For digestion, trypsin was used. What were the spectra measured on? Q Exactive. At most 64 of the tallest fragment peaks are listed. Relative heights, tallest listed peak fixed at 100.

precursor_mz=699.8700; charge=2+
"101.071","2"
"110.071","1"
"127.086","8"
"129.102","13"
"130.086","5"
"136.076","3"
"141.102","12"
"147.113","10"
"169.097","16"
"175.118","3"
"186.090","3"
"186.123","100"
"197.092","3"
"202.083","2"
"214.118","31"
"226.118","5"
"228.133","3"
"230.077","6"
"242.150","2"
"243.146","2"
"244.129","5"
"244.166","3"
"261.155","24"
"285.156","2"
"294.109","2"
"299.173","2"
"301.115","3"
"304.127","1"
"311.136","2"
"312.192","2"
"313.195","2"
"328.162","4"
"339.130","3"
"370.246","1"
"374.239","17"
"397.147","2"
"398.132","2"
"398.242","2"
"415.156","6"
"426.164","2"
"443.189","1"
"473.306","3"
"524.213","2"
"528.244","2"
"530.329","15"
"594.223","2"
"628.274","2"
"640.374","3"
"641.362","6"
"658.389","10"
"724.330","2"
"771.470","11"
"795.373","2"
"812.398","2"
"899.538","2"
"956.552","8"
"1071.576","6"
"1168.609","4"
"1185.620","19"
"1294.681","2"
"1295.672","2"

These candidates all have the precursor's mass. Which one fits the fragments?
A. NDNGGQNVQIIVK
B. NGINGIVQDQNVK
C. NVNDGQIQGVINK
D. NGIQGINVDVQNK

Choice C (NVNDGQIQGVINK). Compare the matched b and y ions: 2 for A, 2 for B, 15 for C and 3 for D.

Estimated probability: 99%
Assigned peaks: 147.113: y1; 261.155: y2; 374.239: y3; 473.306: y4; 530.329: y5; 658.389: y6; 771.470: y7; 899.538: y8; 956.552: y9; 1071.576: y10; 1185.620: y11; 214.118: b2; 328.162: b3; 443.189: b4; 628.274: b6; 129.102: y1-H2O; 130.086: y1-NH3; 243.146: y2-H2O; 244.129: y2-NH3; 641.362: y6-NH3; 197.092: b2-NH3; 311.136: b3-NH3; 426.164: b4-NH3; 724.330: b7-NH3; 186.123: a2; 202.083: internal-ND-CO; 228.133: internal-IN; 230.077: internal-ND; 242.150: internal-QI; 285.156: internal-QGV; 299.173: internal-GQI; 301.115: internal-DGQ; 398.242: internal-IQGV; 415.156: internal-NDGQ; 101.071: imm(Q)